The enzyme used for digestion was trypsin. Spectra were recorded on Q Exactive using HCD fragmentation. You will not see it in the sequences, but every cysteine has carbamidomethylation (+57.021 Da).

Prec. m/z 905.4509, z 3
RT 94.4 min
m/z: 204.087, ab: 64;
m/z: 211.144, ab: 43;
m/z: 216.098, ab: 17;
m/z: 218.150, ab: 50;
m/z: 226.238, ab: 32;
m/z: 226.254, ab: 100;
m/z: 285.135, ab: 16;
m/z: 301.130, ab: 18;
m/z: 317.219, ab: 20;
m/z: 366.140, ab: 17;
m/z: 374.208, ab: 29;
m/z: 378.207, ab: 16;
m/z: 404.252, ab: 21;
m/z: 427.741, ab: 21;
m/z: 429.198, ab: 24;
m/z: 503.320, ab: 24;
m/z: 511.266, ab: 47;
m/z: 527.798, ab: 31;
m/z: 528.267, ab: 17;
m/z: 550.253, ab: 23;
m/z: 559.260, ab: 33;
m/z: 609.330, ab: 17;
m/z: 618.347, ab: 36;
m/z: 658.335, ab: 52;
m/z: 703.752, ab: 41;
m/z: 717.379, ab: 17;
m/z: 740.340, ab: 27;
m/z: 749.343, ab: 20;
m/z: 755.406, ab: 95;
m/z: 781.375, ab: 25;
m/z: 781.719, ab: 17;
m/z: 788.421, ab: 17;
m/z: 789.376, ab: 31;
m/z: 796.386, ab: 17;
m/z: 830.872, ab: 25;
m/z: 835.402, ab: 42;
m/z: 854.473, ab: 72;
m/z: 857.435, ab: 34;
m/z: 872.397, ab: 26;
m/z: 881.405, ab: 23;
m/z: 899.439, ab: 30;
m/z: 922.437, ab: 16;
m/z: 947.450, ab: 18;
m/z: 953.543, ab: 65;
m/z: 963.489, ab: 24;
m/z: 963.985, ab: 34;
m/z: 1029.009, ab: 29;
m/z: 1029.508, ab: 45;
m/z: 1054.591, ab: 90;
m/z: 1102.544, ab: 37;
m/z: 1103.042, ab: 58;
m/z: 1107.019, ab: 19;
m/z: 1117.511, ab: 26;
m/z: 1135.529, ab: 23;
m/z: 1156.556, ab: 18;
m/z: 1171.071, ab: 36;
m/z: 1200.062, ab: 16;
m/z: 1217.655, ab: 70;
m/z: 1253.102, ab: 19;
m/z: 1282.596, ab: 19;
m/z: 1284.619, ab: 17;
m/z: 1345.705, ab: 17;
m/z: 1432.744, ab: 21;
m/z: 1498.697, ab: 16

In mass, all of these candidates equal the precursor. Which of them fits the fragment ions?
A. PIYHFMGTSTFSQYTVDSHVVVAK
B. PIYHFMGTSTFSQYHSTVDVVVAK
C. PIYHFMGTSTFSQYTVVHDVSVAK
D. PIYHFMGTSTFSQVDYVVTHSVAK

Answer: C (PIYHFMGTSTFSQYTVVHDVSVAK).

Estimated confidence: 99%
Explained peaks:
b2	211.144
internal-SQ	216.098
y2	218.150
internal-HF	285.135
internal-YH	301.130
y3	317.219
b3	374.208
y7^2+	378.207
y4	404.252
y8^2+	427.741
y5	503.320
b4	511.266
y10^2+	527.798
b10-18^2+	559.260
y11^2+	609.330
y6	618.347
b5	658.335
b13-18^2+	740.340
b13^2+	749.343
y7	755.406
b6	789.376
b14^2+	830.872
y22^3+	835.402
y8	854.473
b15-18^2+	872.397
b15^2+	881.405
parent-18^3+	899.439
b8	947.450
y9	953.543
y18^2+	963.489
y18^2+ iso1	963.985
y19^2+	1029.009
y19^2+ iso1	1029.508
y10	1054.591
y20^2+	1102.544
y20^2+ iso1	1103.042
b10-18	1117.511
b10	1135.529
y21^2+	1171.071
y11	1217.655
b11	1282.596
b23^2+	1284.619
y12	1345.705
y13	1432.744